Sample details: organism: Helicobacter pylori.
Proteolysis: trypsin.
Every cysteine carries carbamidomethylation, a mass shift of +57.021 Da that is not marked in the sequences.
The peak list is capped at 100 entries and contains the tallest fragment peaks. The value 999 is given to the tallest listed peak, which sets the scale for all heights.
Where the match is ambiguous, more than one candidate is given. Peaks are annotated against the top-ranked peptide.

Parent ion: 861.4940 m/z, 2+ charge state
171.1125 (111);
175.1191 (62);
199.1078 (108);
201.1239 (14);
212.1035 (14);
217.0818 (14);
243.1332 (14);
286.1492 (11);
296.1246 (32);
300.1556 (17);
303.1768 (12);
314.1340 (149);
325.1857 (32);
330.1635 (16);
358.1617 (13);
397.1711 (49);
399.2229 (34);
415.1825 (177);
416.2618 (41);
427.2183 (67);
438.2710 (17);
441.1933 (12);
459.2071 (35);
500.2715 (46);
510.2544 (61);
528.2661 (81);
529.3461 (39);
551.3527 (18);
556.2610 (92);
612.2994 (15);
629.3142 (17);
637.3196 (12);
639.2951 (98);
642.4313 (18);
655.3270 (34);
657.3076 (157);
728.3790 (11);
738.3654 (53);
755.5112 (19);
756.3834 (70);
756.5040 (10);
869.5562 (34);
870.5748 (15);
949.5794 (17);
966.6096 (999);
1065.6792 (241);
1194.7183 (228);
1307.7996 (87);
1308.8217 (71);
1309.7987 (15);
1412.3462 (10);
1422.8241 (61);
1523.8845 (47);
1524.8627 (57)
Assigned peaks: 175.1191 (y1), 303.1768 (y2), 416.2618 (y3), 529.3461 (y4), 642.4313 (y5), 755.5112 (y6), 869.5562 (y7), 966.6096 (y8), 1065.6792 (y9), 1194.7183 (y10), 1307.7996 (y11), 1422.8241 (y12), 1523.8845 (y13), 199.1078 (b2), 300.1556 (b3), 415.1825 (b4), 528.2661 (b5), 657.3076 (b6), 756.3834 (b7), 286.1492 (y2-NH3), 949.5794 (y8-NH3), 397.1711 (b4-H2O), 510.2544 (b5-H2O), 639.2951 (b6-H2O), 738.3654 (b7-H2O), 171.1125 (a2), 500.2715 (a5), 629.3142 (a6), 728.3790 (a7), 212.1035 (internal-PN), 217.0818 (internal-TD), 243.1332 (internal-LE), 296.1246 (internal-PTD-H2O), 314.1340 (internal-PTD), 325.1857 (internal-PNL), 330.1635 (internal-TDL), 358.1617 (internal-DLE), 427.2183 (internal-PTDL), 438.2710 (internal-PNLL), 459.2071 (internal-TDLE), 551.3527 (internal-PNLLL), 556.2610 (internal-PTDLE), 655.3270 (internal-PTDLEV), 756.5040 (y6 13C), 1308.8217 (y11 13C), 1524.8627 (y13 13C)
Hits:
* TPTDLEVPNLLLLQR - 99%
Modified residues: none; Elemental formula: C77H132N20O24; Theoretical neutral mass: 1720.9723 Da; Bonds covered: 13 of 14; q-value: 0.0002; Precursor neutral mass: 1720.973 Da; Order not fixed by the main ion series: T1-P2